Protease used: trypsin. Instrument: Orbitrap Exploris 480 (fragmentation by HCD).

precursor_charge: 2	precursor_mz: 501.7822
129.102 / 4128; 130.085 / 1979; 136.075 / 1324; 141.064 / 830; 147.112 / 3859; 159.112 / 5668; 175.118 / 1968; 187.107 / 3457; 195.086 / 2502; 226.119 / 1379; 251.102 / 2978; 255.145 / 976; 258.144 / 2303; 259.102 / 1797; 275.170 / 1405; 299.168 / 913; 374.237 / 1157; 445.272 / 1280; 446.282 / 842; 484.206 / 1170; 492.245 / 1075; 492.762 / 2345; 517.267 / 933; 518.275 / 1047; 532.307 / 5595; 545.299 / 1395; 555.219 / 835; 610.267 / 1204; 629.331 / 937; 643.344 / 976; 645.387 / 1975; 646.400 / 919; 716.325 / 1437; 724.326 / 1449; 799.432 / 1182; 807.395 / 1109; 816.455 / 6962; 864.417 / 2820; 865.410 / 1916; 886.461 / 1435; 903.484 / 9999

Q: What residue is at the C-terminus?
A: Lysine (K).

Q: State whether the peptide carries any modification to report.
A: No, none.

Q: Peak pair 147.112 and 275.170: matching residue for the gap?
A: The gap is 128.058, which matches glutamine (Q), residue mass 128.059.

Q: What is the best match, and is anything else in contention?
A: VSGNLSAVQK (secure)

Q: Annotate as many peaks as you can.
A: 129.102: y1-H2O | 130.085: y1-NH3 | 147.112: y1 | 159.112: a2 | 187.107: b2 | 226.119: b3-H2O | 258.144: y2-NH3 | 259.102: internal-SGN | 275.170: y2 | 299.168: internal-AVQ | 374.237: y3 | 445.272: y4 | 532.307: y5 | 629.331: b7 | 645.387: y6 | 799.432: y8-NH3 | 816.455: y8 | 886.461: y9-NH3 | 903.484: y9

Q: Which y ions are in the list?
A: y1, y2, y3, y4, y5, y6, y8 and y9.

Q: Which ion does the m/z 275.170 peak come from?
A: Peak m/z 275.170 -> y2: the last 2 residues (QK), charge 1+.

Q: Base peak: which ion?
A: m/z 903.484, ion y9, the last 9 residues (SGNLSAVQK), charge 1+.

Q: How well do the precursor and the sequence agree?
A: theoretical_mz=501.7826; error=-0.7 ppm.